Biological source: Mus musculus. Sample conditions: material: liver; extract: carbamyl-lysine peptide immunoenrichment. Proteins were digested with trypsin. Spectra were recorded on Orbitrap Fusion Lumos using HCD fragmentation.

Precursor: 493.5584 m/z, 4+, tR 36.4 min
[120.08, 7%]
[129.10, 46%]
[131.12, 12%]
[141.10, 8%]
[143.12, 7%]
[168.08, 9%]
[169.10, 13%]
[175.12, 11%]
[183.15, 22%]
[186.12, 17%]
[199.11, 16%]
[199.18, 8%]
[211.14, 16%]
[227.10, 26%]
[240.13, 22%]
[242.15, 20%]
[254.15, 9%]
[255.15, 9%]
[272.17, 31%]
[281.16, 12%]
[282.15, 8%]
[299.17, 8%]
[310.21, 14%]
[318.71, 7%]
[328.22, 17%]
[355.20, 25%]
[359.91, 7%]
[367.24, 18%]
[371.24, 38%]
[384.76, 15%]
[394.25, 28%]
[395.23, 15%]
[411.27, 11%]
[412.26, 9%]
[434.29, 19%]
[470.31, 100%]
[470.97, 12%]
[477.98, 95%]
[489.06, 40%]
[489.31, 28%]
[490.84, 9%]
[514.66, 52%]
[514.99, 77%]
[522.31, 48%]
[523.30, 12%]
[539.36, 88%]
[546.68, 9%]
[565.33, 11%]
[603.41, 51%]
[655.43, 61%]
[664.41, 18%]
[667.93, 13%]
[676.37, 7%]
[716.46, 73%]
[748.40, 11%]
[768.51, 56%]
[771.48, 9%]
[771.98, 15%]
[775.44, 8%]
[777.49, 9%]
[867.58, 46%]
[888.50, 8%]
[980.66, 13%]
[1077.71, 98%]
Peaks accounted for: 168.08 (b2-H2O), 175.12 (y1), 183.15 (int. PI-CO), 186.12 (y3 2+), 199.11 (int. PE-CO), 211.14 (int. PI), 227.10 (int. PE), 242.15 (int. LQ), 255.15 (y2-NH3), 272.17 (y2), 281.16 (b3-H2O), 282.15 (b3-NH3), 299.17 (b3), 310.21 (int. PIV), 328.22 (y5 2+), 355.20 (int. PEK), 359.91 (y9 3+), 371.24 (y3), 384.76 (y6 2+), 394.25 (b4-H2O), 395.23 (b4-NH3), 412.26 (b4), 434.29 (y7 2+), 470.31 (y4), 477.98 (y12 3+), 489.06 (precursor-H2O 4+), 489.31 (precursor-NH3 4+), 490.84 (y8 2+), 522.31 (b5-H2O), 539.36 (y9 2+), 565.33 (int. PEKPI), 603.41 (y10 2+), 655.43 (y5), 664.41 (int. PEKPIV), 667.93 (y11 2+), 716.46 (y12 2+), 748.40 (b7-H2O), 768.51 (y6), 771.48 (y13-H2O 2+), 771.98 (y13-NH3 2+), 867.58 (y7), 980.66 (y8), 1077.71 (y9)
Top hit: QGLLQPEKPIVLK(+57.02)VVPR, probability 65% or QGILQPEKPIVLK(+57.02)VVPR, probability 20%